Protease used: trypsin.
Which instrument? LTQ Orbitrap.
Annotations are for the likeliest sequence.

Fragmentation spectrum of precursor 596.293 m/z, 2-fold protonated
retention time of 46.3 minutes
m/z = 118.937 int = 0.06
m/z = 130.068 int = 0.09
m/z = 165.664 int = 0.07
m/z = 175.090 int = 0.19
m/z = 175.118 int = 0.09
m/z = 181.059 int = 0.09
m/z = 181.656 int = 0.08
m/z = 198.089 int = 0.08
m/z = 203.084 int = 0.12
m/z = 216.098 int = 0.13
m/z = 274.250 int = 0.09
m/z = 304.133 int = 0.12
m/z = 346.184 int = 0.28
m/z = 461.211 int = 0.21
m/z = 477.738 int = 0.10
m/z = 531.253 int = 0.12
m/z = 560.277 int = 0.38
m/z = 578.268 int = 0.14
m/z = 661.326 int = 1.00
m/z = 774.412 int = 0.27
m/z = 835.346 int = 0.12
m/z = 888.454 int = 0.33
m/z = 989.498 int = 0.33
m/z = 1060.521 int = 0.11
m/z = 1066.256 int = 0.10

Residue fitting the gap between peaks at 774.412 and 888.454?
The interval measures 114.042 and matches asparagine (N), residue mass 114.043.

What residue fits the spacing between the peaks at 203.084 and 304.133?
The residue matching the gap of 101.049 is threonine (T), residue mass 101.048.

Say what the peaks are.
661.326 (y6) | 560.277 (y5) | 888.454 (y8) | 989.498 (y9) | 346.184 (y3) | 774.412 (y7) | 461.211 (y4) | 175.090 (a2) | 216.098 (internal-TN) | 304.133 (b3) | 203.084 (b2) | 531.253 (b5) | 1060.521 (y10) | 175.118 (y1) | 198.089 (internal-TN-H2O)

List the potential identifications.
MATNLTVDGNR (prob. 99%)

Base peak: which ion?
It is y6 at m/z 661.326: the last 6 residues (TVDGNR), charge 1+.

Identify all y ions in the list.
y1, y3, y4, y5, y6, y7, y8, y9 and y10.